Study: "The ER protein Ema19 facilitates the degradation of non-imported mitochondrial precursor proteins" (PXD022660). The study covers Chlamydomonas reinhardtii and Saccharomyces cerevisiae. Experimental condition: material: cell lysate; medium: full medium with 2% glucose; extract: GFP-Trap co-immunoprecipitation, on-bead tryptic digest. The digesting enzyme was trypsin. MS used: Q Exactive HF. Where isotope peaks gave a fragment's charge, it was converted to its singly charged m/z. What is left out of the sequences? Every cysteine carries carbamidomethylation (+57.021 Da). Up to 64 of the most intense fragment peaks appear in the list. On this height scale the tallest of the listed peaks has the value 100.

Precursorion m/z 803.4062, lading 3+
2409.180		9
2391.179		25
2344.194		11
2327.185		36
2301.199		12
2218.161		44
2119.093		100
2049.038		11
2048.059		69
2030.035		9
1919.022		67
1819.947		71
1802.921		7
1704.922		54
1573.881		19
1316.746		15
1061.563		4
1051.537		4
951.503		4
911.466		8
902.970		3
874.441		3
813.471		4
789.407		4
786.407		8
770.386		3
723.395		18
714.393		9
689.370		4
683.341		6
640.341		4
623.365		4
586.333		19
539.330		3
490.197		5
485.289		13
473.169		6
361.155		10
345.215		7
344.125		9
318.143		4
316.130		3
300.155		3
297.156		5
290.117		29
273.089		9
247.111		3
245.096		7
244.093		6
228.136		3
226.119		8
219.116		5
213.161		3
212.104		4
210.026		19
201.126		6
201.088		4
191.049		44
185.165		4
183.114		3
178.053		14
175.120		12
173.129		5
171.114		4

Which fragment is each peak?
internal-VA (171.114) | y1 (175.120) | b1 (191.049) | internal-AE (201.088) | b2-CH4SO (226.119) | b2 (290.117) | b3-CH4SO (297.156) | internal-VAE (300.155) | b3 (361.155) | b4 (490.197) | y13-H2O++ (714.393) | y13++ (723.395) | y17-NH3++ (951.503) | y19-NH3++ (1051.537) | y12 (1316.746) | y14 (1573.881) | y15 (1704.922) | y16-NH3 (1802.921) | y16 (1819.947) | y17 (1919.022) | y18-H2O (2030.035) | y18 (2048.059) | y19 (2119.093) | y20 (2218.161)

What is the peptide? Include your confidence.
[Carbamyl]-M[Oxidation]VAEVDMKEALASGQFRPLTR
How sure: 90%